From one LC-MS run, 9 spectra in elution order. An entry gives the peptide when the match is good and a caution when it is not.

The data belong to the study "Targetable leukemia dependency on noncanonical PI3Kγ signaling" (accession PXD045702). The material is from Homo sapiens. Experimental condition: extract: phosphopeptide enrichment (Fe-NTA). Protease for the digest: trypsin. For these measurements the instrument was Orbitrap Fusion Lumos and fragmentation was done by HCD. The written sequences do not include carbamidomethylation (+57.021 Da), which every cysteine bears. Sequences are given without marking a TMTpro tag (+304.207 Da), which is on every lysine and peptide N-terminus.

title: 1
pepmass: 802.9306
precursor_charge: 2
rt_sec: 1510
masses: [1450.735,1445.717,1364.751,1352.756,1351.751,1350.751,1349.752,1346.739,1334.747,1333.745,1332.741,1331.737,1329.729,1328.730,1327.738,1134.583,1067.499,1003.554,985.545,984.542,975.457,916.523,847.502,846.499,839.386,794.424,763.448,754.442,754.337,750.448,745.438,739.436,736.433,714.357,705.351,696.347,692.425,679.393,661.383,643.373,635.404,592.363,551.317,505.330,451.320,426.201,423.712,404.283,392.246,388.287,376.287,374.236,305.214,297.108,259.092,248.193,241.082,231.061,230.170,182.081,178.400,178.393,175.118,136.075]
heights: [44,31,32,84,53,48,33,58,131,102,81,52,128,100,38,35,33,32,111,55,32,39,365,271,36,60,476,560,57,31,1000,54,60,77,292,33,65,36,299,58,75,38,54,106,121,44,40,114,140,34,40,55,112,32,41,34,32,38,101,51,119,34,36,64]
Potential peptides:
- SLSS[+79.9663]PGGPSK | high
Ions assigned: whole tag = 305.214, b1 = 392.246, y1 = 451.320, b2 = 505.330, b3 = 592.363, y3 = 635.404, b4-98 = 661.383, y4 = 692.425, precursor-17^2 = 794.424, y6 = 846.499, b8 = 1067.499

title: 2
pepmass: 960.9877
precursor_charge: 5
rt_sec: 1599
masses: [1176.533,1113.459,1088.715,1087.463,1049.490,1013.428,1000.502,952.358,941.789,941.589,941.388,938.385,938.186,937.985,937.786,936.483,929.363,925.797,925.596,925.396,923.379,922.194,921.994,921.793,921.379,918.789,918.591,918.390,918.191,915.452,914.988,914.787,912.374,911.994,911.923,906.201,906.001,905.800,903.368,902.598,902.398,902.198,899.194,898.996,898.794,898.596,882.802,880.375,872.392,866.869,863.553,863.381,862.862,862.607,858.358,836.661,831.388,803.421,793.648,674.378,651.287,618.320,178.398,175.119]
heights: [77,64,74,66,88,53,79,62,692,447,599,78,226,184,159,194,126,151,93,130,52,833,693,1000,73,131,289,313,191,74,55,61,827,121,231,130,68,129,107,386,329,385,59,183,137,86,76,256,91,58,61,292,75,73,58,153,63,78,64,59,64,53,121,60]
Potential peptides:
- GPSQEEEDNHS[+79.9663]DEEDRAS[+79.9663]EPKS[+79.9663]QDQDS[+79.9663]EVNELSR | low
Ions assigned: y1 = 175.119, y5 = 618.320, b4 = 674.378, b5 = 803.421, precursor-98^5 = 941.388, precursor-98^5+i = 941.589, precursor-98^5+2i = 941.789, y8 = 1013.428, y15-98^2 = 1049.490, b8 = 1176.533

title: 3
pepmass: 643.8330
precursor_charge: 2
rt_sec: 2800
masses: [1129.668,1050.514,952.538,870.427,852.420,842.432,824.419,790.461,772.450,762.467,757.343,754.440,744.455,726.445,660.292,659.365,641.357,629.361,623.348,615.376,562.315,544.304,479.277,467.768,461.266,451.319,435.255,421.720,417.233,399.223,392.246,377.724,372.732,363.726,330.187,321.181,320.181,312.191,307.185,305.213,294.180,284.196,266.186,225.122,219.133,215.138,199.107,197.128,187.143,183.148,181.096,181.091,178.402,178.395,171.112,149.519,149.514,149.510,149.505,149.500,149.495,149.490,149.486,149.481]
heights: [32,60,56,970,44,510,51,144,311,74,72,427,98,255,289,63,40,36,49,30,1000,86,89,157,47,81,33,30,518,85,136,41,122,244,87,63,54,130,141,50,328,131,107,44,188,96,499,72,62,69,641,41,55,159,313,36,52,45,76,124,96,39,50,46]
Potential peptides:
- SST[+79.9663]PLPTIS | high
Ions assigned: y2 = 219.133, int. LPT-18 = 294.180, whole tag = 305.213, int. LPT = 312.191, y3 = 320.181, b1 = 392.246, y4-18 = 399.223, y4 = 417.233, b2-18 = 461.266, b2 = 479.277, b3-98 = 562.315, b4-98 = 659.365, b3 = 660.292, b4 = 757.343, b5-98 = 772.450, a5 = 842.432, b5-18 = 852.420, b5 = 870.427, b7-18 = 1050.514

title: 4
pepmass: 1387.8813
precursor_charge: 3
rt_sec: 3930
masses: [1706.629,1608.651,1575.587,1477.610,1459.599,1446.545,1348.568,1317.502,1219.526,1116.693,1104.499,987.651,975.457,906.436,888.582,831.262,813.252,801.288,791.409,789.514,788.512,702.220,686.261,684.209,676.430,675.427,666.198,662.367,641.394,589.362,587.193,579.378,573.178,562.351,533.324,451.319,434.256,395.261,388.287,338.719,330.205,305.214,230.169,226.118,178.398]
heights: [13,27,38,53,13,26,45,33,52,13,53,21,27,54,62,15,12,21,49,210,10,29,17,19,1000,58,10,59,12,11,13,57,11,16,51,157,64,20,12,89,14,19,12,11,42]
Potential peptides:
- EVEEDS[+79.9663]EDEEMS[+79.9663]EDEEDDS[+79.9663]SGEEVVIPQK | very low
- EVEEDS[+79.9663]EDEEMS[+79.9663]EDEEDDSS[+79.9663]GEEVVIPQK | very low
- EVEEDS[+79.9663]EDEEMSEDEEDDS[+79.9663]S[+79.9663]GEEVVIPQK | very low
Ions assigned (first sequence): int. PQ = 226.118, whole tag = 305.214, y3-17^2 = 330.205, y3^2 = 338.719, y4^2 = 395.261, b1 = 434.256, y1 = 451.319, b2 = 533.324, y2-17 = 562.351, y2 = 579.378, b3 = 662.367, y3 = 676.430, y4 = 789.514, b4 = 791.409, y5 = 888.582, b5 = 906.436, b6-98 = 975.457, y6 = 987.651, b7-98 = 1104.499, y7 = 1116.693, b8-98 = 1219.526, b8 = 1317.502, b9-98 = 1348.568, b9 = 1446.545, b10-98 = 1477.610, b10 = 1575.587, b11-98 = 1608.651, b11 = 1706.629

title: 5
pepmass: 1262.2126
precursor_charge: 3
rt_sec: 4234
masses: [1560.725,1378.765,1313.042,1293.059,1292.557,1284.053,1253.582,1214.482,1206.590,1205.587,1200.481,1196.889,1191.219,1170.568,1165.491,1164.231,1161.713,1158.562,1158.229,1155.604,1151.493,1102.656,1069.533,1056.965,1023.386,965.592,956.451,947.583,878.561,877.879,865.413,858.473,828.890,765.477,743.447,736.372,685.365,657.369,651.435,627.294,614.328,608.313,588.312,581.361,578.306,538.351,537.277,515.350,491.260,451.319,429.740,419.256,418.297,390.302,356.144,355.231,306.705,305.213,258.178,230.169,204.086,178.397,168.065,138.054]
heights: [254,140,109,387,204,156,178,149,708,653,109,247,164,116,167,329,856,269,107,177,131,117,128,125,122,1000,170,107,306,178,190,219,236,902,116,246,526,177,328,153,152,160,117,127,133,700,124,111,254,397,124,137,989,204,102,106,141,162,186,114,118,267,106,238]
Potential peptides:
- NVRS[+79.9663]DIS[+79.9663]DQEEDEES[+79.9663]EGCPVSINLSK | medium
Ions assigned: whole tag = 305.213, b1 = 419.256, b5-98^2 = 429.740, y1 = 451.319, y2 = 538.351, y8^2 = 581.361, b8-98^2 = 627.294, y3 = 651.435, b4-98 = 743.447, y4 = 765.477, b5-98 = 858.473, b12-98^2 = 877.879, y5 = 878.561, y6-18 = 947.583, b5 = 956.451, y6 = 965.592, b6 = 1069.533, y8 = 1161.713, b8-98 = 1253.582, y10 = 1378.765

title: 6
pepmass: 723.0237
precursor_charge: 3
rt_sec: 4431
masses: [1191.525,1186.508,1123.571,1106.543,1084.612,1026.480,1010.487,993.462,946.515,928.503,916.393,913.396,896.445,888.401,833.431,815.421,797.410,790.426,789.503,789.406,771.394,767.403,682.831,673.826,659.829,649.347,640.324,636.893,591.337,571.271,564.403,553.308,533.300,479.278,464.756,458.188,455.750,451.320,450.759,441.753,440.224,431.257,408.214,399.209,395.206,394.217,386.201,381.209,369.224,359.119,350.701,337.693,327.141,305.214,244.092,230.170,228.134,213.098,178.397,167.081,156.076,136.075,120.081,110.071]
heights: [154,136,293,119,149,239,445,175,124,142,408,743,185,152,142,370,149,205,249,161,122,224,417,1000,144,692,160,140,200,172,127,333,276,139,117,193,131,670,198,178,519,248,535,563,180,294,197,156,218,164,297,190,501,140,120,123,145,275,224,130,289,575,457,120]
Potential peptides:
- SSTS[+79.9663]PSIINEDVIINGH | medium
- SST[+79.9663]SPSIINEDVIINGH | very low
Ions assigned (first sequence): imm H = 110.071, y1 = 156.076, y2 = 213.098, whole tag = 305.214, y3 = 327.141, int. NED = 359.119, y4 = 440.224, int. NEDV = 458.188, b2 = 479.278, y5 = 553.308, b4-98 = 649.347, y7 = 767.403, b6-98 = 833.431, y8 = 896.445, b6-18 = 913.396, b7-98 = 946.515, y9-17 = 993.462, y9 = 1010.487, b7-18 = 1026.480, y10-17 = 1106.543, y10 = 1123.571

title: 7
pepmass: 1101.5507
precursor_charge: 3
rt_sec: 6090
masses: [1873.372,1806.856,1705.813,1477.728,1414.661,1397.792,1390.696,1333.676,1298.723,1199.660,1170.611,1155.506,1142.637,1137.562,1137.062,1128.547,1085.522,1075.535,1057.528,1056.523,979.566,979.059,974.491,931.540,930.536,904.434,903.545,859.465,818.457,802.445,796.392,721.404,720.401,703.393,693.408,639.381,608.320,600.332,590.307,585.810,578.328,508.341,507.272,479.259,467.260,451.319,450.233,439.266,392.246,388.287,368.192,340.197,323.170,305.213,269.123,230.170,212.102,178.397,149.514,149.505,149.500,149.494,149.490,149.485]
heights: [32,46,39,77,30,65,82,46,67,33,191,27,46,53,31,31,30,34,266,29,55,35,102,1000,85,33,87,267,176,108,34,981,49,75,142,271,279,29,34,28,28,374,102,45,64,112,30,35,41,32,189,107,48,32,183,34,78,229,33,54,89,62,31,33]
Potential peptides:
- SDTIPIPNGVVT[+79.9663]NNSGYITN[+0.9840]GYMGK via the M+1 peak | fairly high
Ions assigned: int. PN = 212.102, int. PNG = 269.123, whole tag = 305.213, int. PNGV = 368.192, b1 = 392.246, y1 = 451.319, int. PNGVV = 467.260, int. PIPNG = 479.259, b2 = 507.272, y2 = 508.341, int. PIPNGV = 578.328, y8-18^2 = 585.810, b3-18 = 590.307, b3 = 608.320, y3 = 639.381, a4 = 693.408, b4-18 = 703.393, b4 = 721.404, y12-18^2 = 796.392, y4 = 802.445, b5 = 818.457, y5 = 859.465, a6 = 903.545, b6 = 931.540, y6 = 974.491, y7-18 = 1057.528, y7 = 1075.535, y19-98^2 = 1137.062, y19-98^2+i = 1137.562, b8 = 1142.637, y8-18 = 1170.611, b9 = 1199.660, b10 = 1298.723, y9-18 = 1333.676, y10-18 = 1390.696, b11 = 1397.792, y11-18 = 1477.728, y13-18 = 1705.813, y14-98 = 1806.856

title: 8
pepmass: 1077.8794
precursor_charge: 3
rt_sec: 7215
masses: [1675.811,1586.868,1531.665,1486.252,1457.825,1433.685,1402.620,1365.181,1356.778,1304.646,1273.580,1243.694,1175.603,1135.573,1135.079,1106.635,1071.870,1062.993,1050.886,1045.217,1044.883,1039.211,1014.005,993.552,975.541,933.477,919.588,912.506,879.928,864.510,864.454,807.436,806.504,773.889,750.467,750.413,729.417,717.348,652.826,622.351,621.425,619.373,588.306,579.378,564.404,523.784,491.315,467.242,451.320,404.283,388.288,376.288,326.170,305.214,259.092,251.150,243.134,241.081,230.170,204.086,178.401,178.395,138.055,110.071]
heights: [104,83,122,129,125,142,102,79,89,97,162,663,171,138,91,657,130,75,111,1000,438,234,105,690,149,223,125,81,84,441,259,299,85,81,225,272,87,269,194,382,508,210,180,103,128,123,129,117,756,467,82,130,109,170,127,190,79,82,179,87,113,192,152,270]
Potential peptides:
- VSQMNS[+79.9663]LEQ[+0.9840]ELETIHLENEGLK via the M+1 peak | fairly high
Ions assigned: imm H = 110.071, int. EQ[+0.9840]-18 = 241.081, int. LE = 243.134, int. IH = 251.150, int. EQ[+0.9840] = 259.092, whole tag = 305.214, a1 = 376.288, b1 = 404.283, y1 = 451.320, b2 = 491.315, y2 = 564.404, b3 = 619.373, y3 = 621.425, y8^2 = 622.351, y10^2 = 729.417, b4 = 750.413, y4 = 750.467, b5 = 864.454, y5 = 864.510, b6-98 = 933.477, y6-18 = 975.541, y6 = 993.552, b15-98^2 = 1014.005, precursor-98^3 = 1044.883, precursor-98^3+i = 1045.217, b15^2 = 1062.993, precursor-17^3 = 1071.870, y7 = 1106.635, b17-98^2 = 1135.079, b17-98^2+i = 1135.573, b8-98 = 1175.603, y8 = 1243.694, b8 = 1273.580, b9-98 = 1304.646, y9 = 1356.778, y21-98^2 = 1365.181, b9 = 1402.620, b10-98 = 1433.685, y10 = 1457.825, b10 = 1531.665, y11 = 1586.868, b12-98 = 1675.811

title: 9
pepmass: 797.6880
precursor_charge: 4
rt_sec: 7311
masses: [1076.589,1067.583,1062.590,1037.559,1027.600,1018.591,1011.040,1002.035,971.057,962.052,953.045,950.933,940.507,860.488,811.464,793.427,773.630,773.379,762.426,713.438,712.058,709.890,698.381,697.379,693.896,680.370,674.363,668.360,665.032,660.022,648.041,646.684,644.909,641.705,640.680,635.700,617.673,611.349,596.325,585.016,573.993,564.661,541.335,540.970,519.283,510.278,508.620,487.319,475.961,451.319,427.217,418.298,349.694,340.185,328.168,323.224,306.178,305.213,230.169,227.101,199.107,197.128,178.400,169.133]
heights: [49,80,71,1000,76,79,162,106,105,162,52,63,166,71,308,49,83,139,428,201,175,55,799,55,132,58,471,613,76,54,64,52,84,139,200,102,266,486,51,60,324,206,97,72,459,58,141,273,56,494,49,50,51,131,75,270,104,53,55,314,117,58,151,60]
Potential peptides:
- LNLVSSSSDGTCVAARTRPVLSCK via the M+1 peak | fairly high
Ions assigned: whole tag = 305.213, y2^2 = 306.178, y3^2 = 349.694, b1 = 418.298, y1 = 451.319, y2 = 611.349, y3-18 = 680.370, y3 = 698.381, y4 = 811.464